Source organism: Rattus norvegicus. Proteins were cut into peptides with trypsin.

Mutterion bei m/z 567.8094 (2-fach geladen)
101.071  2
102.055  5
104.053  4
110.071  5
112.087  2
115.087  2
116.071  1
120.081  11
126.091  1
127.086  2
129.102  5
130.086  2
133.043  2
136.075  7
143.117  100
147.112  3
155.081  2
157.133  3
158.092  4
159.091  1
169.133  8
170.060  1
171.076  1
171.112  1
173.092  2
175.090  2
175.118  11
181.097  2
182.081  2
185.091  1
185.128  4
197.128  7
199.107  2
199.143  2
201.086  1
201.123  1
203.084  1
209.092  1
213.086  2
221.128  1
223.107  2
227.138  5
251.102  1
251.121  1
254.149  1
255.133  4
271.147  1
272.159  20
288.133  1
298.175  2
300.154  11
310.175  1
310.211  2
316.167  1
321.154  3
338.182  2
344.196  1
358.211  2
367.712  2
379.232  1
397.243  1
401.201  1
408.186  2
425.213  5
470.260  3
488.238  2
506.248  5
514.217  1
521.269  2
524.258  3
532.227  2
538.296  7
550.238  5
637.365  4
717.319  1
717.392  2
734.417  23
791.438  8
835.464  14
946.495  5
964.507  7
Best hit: (cam)-LETPVLSYR [fairly high, 90%]
Chemical formula: C51H83N13O16
Matched intensity: 69%
Cleavages seen: 8 of 8
Protein: Alpha-1B-glycoprotein (A1bg, Q9EPH1)
Protein's organism: Rattus norvegicus
Residues the ladder does not order: none
Interpreted peaks:
102.055: imm(E)
112.087: imm(R-NH3)
136.075: imm(Y)
143.117: a1
158.092: y1-NH3
169.133: internal PV-CO
171.112: b1
175.118: y1
181.097: internal TP-H2O
197.128: internal PV
199.107: internal TP
201.123: internal LS
223.107: internal SY-CO
251.102: internal SY
272.159: a2
298.175: internal TPV
300.154: b2
310.211: internal PVL
321.154: y2-NH3
338.182: y2
367.712: y6 2+
397.243: internal PVLS
401.201: b3
408.186: y3-NH3
425.213: y3
521.269: y4-NH3
538.296: y4
637.365: y5
717.392: y6-NH3
734.417: y6
835.464: y7
946.495: y8-H2O
964.507: y8